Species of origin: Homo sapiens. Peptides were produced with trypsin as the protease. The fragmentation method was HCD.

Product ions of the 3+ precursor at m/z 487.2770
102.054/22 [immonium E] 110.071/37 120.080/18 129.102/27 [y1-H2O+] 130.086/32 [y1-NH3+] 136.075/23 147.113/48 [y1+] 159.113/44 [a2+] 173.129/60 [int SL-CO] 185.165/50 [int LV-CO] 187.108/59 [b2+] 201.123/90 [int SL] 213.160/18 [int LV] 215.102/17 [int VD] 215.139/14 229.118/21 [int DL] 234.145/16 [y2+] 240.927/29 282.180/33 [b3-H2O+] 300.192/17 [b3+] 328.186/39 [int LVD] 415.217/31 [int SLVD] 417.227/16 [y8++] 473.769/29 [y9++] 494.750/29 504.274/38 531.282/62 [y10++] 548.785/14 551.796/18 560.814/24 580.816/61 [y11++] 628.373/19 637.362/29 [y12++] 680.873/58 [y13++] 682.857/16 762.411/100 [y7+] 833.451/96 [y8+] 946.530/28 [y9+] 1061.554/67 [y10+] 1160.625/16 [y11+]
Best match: VSLVDLAGSERVSK
Confidence: 0.99
Elemental formula: C62H110N18O22
Theoretical neutral mass: 1458.8042 Da
Precursor error: +3.4 ppm
Explained intensity: 81%
Protein match: Kinesin-like protein KIF13A (KIF13A, Q9H1H9)
Residues: 248-261